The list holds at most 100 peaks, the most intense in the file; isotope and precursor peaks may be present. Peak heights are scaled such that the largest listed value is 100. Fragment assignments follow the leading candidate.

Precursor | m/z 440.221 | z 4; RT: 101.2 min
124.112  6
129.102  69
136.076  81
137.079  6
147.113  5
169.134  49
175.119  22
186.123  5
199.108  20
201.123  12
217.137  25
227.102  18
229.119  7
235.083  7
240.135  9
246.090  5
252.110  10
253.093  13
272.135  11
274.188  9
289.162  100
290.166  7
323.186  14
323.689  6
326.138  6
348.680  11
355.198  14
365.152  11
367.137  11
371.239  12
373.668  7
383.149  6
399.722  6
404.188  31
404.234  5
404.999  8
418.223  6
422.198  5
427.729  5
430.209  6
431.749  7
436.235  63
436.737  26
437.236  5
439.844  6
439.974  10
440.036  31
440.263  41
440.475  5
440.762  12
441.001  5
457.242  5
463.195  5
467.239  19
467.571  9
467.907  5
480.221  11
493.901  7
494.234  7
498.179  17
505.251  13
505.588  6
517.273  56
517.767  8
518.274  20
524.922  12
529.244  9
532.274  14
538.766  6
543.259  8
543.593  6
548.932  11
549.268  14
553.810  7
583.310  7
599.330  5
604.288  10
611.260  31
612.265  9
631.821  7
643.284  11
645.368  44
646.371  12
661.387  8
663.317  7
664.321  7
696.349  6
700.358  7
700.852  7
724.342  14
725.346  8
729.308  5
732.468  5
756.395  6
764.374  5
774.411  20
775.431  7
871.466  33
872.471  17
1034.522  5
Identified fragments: 136.076 [imm. Y], 137.079 [imm. Y iso1], 175.119 [y1], 199.108 [int PE-CO], 201.123 [int DL-CO], 217.137 [a2], 227.102 [int PE], 229.119 [int DL], 246.090 [int MN], 252.110 [int NH], 253.093 [int HD], 272.135 [y2-NH3], 289.162 [y2], 290.166 [y2 iso1], 323.186 [y5^2], 323.689 [y5^2 iso1], 355.198 [int PEK], 367.137 [int NHD], 383.149 [int MNH], 404.188 [y3], 436.235 [y7^2], 436.737 [y7^2 iso1], 437.236 [y7^2 iso2], 467.239 [y11^3], 467.571 [y11^3 iso1], 467.907 [y11^3 iso2], 480.221 [int NHDL], 498.179 [int MNHD], 505.251 [y12^3], 505.588 [y12^3 iso1], 517.273 [y4], 517.767 [y8^2], 518.274 [y4 iso1], 529.244 [int HDLY], 548.932 [y13^3], 549.268 [y13^3 iso1], 583.310 [int PEKID], 611.260 [b5], 612.265 [b5 iso1], 631.821 [y10^2], 645.368 [y5], 646.371 [y5 iso1], 696.349 [a6], 700.358 [y11^2], 724.342 [b6], 725.346 [b6 iso1], 756.395 [y6-H2O], 774.411 [y6], 871.466 [y7], 872.471 [y7 iso1], 1034.522 [y8]
Proposed sequence: LMNHDLYPEKIDNR [0.99]
Modified residues: none
Calculated monoisotopic mass: 1756.8567 Da
Explained intensity: 64%
Backbone bonds with an ion: 13 of 13
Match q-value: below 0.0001

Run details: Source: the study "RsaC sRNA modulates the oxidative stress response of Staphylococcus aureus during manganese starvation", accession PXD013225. The sample material stems from Staphylococcus aureus. Sample details: material: cytoplasmic proteins; method: label-free nanoLC-MS/MS. The digest was prepared with trypsin.